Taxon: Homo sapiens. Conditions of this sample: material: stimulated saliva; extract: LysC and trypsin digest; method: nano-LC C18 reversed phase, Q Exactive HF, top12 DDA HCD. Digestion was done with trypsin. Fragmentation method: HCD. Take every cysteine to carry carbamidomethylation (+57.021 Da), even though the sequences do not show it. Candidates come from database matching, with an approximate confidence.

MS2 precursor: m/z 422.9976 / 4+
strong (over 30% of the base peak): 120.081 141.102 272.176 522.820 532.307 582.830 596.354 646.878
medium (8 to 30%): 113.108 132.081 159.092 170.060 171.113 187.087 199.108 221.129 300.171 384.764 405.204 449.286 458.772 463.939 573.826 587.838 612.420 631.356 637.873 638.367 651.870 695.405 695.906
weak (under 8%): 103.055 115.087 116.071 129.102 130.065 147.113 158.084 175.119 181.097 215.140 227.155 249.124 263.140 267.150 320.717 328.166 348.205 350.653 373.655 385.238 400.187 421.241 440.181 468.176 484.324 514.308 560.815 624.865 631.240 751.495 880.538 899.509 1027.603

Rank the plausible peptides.
LWPTFFERPLVRK
Certainty: 0.98

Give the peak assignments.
{"y10^2+": 646.88, "y9^2+": 596.35, "imm(F)": 120.08, "y8^2+": 522.82, "a2": 272.18, "b2": 300.17, "PT-CO internal": 171.11, "imm(W)": 159.09, "y7^2+": 449.29, "y11^3+": 463.94, "y10-NH3^2+": 638.37, "y5": 612.42, "PT internal": 199.11, "y6^2+": 384.76, "y11^2+ isotope": 695.91, "TF-CO internal": 221.13, "y10-H2O^2+": 637.87, "y9-NH3^2+": 587.84, "y11^2+": 695.41, "PT-H2O internal": 181.10, "y8-NH3^2+": 514.31, "TF internal": 249.12, "y8-NH3": 1027.60, "y7-NH3": 880.54, "y1": 147.11, "y6-NH3": 751.50, "y11^4+": 348.21, "y1-H2O": 129.10}